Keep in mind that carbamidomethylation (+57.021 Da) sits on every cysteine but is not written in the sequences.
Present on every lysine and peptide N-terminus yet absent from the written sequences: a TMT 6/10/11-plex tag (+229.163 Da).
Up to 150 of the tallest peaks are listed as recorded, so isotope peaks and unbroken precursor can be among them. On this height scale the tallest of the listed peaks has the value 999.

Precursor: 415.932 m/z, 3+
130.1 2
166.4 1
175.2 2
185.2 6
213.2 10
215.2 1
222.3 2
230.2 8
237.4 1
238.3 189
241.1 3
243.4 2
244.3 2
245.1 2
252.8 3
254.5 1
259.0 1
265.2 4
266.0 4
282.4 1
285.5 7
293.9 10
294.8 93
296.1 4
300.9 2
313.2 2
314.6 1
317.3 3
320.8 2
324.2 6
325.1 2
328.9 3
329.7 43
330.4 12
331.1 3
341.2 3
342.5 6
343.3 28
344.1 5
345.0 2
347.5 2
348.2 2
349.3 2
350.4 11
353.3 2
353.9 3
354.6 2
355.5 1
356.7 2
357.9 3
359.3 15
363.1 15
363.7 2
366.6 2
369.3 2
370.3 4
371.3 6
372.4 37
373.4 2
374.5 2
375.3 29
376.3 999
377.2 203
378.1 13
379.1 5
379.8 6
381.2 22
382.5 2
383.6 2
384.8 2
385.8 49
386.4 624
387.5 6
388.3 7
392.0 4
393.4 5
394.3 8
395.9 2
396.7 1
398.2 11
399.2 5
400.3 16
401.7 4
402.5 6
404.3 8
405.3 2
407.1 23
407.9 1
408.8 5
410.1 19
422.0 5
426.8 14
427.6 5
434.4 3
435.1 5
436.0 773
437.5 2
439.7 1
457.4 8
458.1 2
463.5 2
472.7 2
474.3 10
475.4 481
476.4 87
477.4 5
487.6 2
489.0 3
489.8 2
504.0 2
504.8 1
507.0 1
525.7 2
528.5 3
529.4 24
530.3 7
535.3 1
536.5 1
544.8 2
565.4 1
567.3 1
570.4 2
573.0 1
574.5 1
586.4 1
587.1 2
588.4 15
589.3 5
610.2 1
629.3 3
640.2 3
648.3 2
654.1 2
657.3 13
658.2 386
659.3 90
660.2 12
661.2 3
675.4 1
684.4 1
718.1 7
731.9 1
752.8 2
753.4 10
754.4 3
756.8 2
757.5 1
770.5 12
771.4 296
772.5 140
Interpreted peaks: 376.3 y(1)+, 475.4 y(2)+, 238.3 y(2)++, 294.8 y(3)++, 529.4 b(3)+, 658.2 b(4)+, 329.7 b(4)++, 771.4 b(5)+, 386.4 b(5)++, 436.0 b(6)++, 372.4 a(2)+, 377.2 y(1)+ M+1, 476.4 y(2)+ M+1, 530.3 b(3)+ M+1, 659.3 b(4)+ M+1, 772.5 b(5)+ M+1
Peptide call: GLEELVK
P(correct): 0.85
Theoretical neutral mass: 1244.7746 Da; Share of listed intensity explained: 87%; Observed mass: 1244.774 Da; Order taken from the database: G1-E3

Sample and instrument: The sample analysed here came from Homo sapiens. Experimental condition: material: cells (streptavidin-enriched proximity-labeled proteins); genotype: doxycycline-inducible AT1R-APEX overexpression; extract: biotin-streptavidin enrichment; method: TMT multiplexed labeling, Orbitrap. Enzyme: trypsin. The experiment used CID for fragmentation. Low-resolution MS/MS; allow 0.5 m/z on fragment masses.